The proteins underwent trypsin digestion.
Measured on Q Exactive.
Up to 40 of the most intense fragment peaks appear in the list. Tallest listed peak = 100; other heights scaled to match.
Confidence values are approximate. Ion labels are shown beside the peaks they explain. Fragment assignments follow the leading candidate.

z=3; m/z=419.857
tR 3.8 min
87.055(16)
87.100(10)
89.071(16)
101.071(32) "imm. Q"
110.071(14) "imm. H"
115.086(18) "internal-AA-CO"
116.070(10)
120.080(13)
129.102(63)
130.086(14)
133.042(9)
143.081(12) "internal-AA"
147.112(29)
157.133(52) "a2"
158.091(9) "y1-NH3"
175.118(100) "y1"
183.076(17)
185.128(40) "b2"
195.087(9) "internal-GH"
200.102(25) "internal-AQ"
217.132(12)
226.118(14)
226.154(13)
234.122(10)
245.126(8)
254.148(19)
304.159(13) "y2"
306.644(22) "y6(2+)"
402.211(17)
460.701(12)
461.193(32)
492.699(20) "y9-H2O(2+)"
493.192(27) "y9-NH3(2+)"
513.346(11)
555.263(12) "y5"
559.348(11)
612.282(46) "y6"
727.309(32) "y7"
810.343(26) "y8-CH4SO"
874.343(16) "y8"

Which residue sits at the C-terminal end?
R = arginine.

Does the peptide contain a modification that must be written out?
Yes, record oxidation on M5.

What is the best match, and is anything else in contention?
1. IAAQM[+15.9949]DGGGHER [99%]

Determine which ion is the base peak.
The ion y1 gives the peak at m/z 175.118; it corresponds to the last residue (R), charge 1+.

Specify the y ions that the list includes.
y1, y2, y5, y6, y7 and y8.

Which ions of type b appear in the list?
b2.

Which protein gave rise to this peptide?
Cysteine desulfurase IscS (iscS, A0A0K2GIC1), residues 226 to 237.